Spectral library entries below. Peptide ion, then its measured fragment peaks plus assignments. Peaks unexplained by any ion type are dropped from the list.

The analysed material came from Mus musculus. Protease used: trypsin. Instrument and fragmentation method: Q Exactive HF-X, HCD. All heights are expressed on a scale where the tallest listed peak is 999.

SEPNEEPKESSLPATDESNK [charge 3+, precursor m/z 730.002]
169.097	63 [int(PA)]
189.087	290 [a2]
212.103	139 [int(PN)]
217.082	194 [b2]
226.155	53 [int(PK)]
261.156	28 [y2]
270.145	34 [int(PAT)]
341.146	99 [int(EPN)]
348.188	62 [y3]
385.171	37 [int(PATD)]
422.193	74 [y8-18(2+)]
431.201	559 [y8(2+)]
470.188	246 [int(EPNE)]
477.230	91 [y4]
592.258	83 [y5]
642.345	215 [int(PKESSL)]
693.304	219 [y6]
764.342	188 [y7]
843.380	51 [y8-18]
844.375	61 [y8-17]
861.394	999 [y8]
986.461	294 [y18(2+)]
1061.506	30 [y10]
1148.542	45 [y11]
1214.521	37 [b11]
1309.596	14 [b12-18]
1327.607	27 [b12]
1502.739	51 [y14]
Conf.: 99%